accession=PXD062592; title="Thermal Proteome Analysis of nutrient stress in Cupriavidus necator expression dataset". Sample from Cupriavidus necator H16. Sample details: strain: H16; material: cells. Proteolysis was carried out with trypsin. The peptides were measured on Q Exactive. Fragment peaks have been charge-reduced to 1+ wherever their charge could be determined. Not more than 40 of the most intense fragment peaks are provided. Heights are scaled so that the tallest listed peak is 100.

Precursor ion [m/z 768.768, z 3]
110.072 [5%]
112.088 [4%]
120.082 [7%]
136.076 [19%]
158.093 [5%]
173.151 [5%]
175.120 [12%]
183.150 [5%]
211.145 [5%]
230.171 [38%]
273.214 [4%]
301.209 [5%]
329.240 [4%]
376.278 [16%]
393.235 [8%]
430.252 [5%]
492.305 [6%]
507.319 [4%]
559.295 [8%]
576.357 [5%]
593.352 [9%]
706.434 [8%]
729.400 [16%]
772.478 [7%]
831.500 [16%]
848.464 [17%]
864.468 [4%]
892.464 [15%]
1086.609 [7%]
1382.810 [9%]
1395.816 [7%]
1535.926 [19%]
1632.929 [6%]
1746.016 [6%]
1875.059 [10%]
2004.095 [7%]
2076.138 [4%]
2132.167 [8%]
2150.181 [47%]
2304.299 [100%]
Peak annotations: 175.120 is y1, 848.464 is y8, 1632.929 is y15, 1746.016 is y16, 1875.059 is y17, 2004.095 is y18, 301.209 is b1, 430.252 is b2, 559.295 is b3, 729.400 is b5, 892.464 is b6, 158.093 is y1-NH3, 1086.609 is y10-NH3, 1395.816 is y13-NH3, 273.214 is a1, 864.468 is a6, 2304.299 is prec, 112.088 is imm. R-NH3, 136.076 is imm. Y, 230.171 is cleaved tag
Best candidate: (tmt)-AEEIGYPLVVRPSYVLGGR [0.90]
Chemical formula: C103[13C]4H171N26[15N]O29
Explained intensity: 60%
Bonds covered: 8 of 18
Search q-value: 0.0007
Protein match: Carbamoyl phosphate synthase large chain (carB2, Q0K8Y0)
Position in protein: 709-727
Taxon: Cupriavidus necator